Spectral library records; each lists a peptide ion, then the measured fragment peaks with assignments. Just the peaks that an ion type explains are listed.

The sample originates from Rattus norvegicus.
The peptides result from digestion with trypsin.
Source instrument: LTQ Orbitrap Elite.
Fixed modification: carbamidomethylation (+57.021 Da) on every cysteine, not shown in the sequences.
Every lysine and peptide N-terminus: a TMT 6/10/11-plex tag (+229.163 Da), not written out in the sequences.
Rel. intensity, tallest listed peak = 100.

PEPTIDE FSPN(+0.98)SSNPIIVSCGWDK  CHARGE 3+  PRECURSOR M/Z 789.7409
120.081	8.00 F immonium
183.150	25.51 PI-CO internal
211.145	14.26 PI internal
324.229	8.34 PII internal
376.276	34.23 y1
464.273	15.38 b2
491.306	24.11 y2
676.359	19.54 b4
734.415	18.85 y4
763.391	16.69 b5
832.414	10.34 b6-H2O
850.431	15.98 b6
894.443	11.57 y5
964.460	100.00 b7
981.484	25.63 y6
1080.563	20.95 y7
Probability correct: 0.95